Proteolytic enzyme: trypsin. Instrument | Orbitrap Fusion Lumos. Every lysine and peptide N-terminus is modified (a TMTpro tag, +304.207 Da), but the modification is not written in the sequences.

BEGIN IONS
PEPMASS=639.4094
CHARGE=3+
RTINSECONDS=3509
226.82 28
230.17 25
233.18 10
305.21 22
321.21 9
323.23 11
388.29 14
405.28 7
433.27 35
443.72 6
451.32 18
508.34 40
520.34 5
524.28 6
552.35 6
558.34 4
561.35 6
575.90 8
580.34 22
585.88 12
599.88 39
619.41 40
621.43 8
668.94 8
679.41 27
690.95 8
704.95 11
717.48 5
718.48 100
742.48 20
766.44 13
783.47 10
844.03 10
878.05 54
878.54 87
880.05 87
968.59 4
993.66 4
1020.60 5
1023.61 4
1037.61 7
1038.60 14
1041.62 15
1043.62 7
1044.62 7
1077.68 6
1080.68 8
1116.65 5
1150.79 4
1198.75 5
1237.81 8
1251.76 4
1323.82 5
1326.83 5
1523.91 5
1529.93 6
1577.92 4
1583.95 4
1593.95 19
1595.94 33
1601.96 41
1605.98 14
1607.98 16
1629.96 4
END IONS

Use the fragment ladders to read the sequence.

The neutral mass calculated from the precursor m/z 639.4094 and charge 3+ is 1915.206 Da.

Take water plus a proton (19.018) as the start and read the y series from the C-terminus:
y1 451.32: +432.30 = K(+304.21)
y2 508.34: +57.02 = G
y3 621.43: +113.09 = L/I
y4 718.48: +97.05 = P
y5 1150.79: +432.31 = K(+304.21)
y6 1237.81: +87.02 = S
MH+ - last y ion: 678.40 = a stretch of undetermined residues

In the b series, reading runs from the N-terminus and begins at a proton (1.007):
b1 433.27: +432.26 = Q with the terminal +304.21
b2 580.34: +147.07 = F
b3 679.41: +99.07 = V
b4 766.44: +87.03 = S
b5 1198.75: +432.31 = K(+304.21)

The peptide assignment is QFVSKPIGK, for which the calculated mass is 1915.208 Da. Note that the steps do not separate L from I.

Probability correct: 99%
Matched peaks:
ion	m/z
y4+	718.48
y6++	619.41
y2+	508.34
b5++	599.88
b1+	433.27
b3+	679.41
whole tag	305.21
b2+	580.34
y8++	742.48
y1+	451.32
b4+	766.44
b7++	704.95
y7++	668.94
y3+	621.43
y5++	575.90
y6+	1237.81
a1+	405.28
a2+	552.35
b5+	1198.75
y5+	1150.79